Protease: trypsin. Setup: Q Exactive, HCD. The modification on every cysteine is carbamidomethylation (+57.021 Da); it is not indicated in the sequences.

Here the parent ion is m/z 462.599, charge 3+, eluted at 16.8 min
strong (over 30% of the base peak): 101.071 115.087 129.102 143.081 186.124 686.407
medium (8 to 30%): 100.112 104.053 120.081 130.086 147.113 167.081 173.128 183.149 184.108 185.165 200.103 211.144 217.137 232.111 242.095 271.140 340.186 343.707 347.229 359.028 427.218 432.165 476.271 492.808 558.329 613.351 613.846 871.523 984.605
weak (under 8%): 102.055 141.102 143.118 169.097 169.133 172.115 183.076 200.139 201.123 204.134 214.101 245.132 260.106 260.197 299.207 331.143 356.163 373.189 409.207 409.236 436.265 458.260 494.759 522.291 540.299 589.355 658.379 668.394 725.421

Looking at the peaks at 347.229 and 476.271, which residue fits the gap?
Delta = 129.042; match: glutamate (E) (residue mass 129.043).

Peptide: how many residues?
Length: 13 residues.

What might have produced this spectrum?
1. AAQMLGKPIESLK, almost certain, 99%

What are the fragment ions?
101.071 [imm Q] | 102.055 [imm E] | 104.053 [imm M] | 115.087 [a2] | 129.102 [y1-H2O] | 130.086 [y1-NH3] | 143.081 [b2] | 147.113 [y1] | 173.128 [internal SL-CO] | 183.149 [internal PI-CO] | 186.124 [internal GK] | 200.103 [internal AQ] | 201.123 [internal SL] | 211.144 [internal PI] | 217.137 [internal ML-CO] | 232.111 [internal QM-CO] | 245.132 [internal ML] | 260.106 [internal QM] | 260.197 [y2] | 271.140 [b3] | 299.207 [internal LGK] | 331.143 [internal AQM] | 340.186 [internal PIE] | 343.707 [y6(2+)] | 347.229 [y3] | 373.189 [internal QML] | 427.218 [internal PIES] | 436.265 [y8(2+)] | 458.260 [y4-H2O] | 476.271 [y4] | 492.808 [y9(2+)] | 540.299 [internal PIESL] | 558.329 [y10(2+)] | 589.355 [y5] | 613.351 [y11-H2O(2+)] | 613.846 [y11-NH3(2+)] | 668.394 [y6-H2O] | 686.407 [y6] | 871.523 [y8] | 984.605 [y9]

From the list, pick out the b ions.
b2 and b3.